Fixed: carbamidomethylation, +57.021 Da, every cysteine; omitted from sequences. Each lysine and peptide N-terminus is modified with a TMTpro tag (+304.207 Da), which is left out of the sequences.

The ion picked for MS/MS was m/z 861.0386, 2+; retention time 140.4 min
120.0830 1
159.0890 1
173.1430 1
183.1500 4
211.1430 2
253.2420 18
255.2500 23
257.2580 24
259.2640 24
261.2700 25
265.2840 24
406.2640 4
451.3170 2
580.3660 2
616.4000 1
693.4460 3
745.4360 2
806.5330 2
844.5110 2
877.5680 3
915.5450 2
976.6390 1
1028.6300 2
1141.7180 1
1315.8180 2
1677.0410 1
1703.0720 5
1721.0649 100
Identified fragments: b1 at 406.2640 | y1 at 451.3170 | y2 at 580.3660 | b3 at 616.4000 | y3 at 693.4460 | b4 at 745.4360 | y4 at 806.5330 | b5 at 844.5110 | y5 at 877.5680 | b6 at 915.5450 | y6 at 976.6390 | b7 at 1028.6300 | b8 at 1141.7180 | y9 at 1315.8180 | parent at 1721.0649
First choice: TPLEVALLEK (confidence 0.90)
Molecular formula: C67[13C]14H139N13[15N]4O22 | Share of listed intensity explained: 46% | Cleavages seen: 8 of 9 | Order not shown by the fragments: P2-L3

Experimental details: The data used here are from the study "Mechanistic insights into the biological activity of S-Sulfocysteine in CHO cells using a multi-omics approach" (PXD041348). The sample comes from Cricetulus griseus. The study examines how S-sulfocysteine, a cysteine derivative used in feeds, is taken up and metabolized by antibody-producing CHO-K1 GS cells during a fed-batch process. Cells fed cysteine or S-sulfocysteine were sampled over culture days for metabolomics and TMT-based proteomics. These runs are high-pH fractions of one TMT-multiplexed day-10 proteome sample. Conditions of this sample: run type: fraction series; strain: CHO-K1 GS; material: cells; extract: tryptic peptides, high pH reversed-phase fraction; fraction: fraction 3. Proteins were cut into peptides with trypsin. Mass spectrometer: timsTOF Pro.